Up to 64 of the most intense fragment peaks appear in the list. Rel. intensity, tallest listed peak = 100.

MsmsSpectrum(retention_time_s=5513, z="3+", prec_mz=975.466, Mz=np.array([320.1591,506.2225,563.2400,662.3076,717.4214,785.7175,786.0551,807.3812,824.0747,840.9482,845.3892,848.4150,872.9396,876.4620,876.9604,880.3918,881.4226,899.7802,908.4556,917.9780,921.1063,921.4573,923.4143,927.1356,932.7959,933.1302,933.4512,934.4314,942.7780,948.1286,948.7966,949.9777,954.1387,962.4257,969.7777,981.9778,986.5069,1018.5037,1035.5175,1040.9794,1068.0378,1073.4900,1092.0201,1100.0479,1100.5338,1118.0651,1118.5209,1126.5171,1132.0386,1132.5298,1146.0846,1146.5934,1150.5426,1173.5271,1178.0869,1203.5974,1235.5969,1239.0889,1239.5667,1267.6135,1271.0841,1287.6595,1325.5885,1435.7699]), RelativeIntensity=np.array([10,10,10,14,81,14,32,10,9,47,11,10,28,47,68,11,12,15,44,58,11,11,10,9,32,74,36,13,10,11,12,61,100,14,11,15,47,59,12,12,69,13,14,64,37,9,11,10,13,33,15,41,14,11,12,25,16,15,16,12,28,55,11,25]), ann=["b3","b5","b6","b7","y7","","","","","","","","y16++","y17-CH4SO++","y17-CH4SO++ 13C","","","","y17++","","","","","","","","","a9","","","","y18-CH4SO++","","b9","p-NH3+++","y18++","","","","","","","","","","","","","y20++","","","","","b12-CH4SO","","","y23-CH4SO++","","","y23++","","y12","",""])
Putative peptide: VGYADGVYHM[+15.9949]AGPM[+15.9949]RPNPFDISSAALR, fairly high
Modifications: oxidation on M10 and oxidation on M14
Calculated monoisotopic mass: 2923.3745 Da
Cleavages seen: 10 of 26
Stretches of unproven order: V1-Y3, Y8-H9, G12-R15, P16-D20, I21-R27

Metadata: The sample originates from Mytilus edulis. Sample conditions: material: digestive gland mitochondria; extract: phosphoprotein enrichment; treatment: normoxic control. Proteolytic enzyme: trypsin. Instrument: Q Exactive.